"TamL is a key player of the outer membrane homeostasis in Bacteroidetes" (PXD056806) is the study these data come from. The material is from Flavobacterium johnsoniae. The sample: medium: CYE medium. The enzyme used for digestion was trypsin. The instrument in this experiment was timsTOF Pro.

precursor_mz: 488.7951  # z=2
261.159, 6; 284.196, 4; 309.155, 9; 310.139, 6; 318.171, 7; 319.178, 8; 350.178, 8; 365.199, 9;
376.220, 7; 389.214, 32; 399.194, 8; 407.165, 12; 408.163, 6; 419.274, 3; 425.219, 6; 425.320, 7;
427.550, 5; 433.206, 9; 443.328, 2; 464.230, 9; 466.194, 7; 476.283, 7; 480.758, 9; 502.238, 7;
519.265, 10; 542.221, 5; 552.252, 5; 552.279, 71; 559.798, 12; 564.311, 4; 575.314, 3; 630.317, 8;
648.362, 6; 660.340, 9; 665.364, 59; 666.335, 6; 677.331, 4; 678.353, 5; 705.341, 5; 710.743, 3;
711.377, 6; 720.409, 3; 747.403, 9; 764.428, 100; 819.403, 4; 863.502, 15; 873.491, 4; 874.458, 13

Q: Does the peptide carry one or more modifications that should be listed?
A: The answer is no.

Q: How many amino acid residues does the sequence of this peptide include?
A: Peptide length = 9 residues.

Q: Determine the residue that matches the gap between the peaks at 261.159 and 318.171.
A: Peak-to-peak difference 57.012; matches glycine (G), residue mass 57.021.

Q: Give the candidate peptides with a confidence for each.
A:
* LVVLYAGNK | 99%

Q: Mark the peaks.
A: [(261.159, "y2"), (318.171, "y3"), (389.214, "y4"), (425.320, "b4"), (552.279, "y5"), (665.364, "y6"), (747.403, "y7-NH3"), (764.428, "y7"), (863.502, "y8")]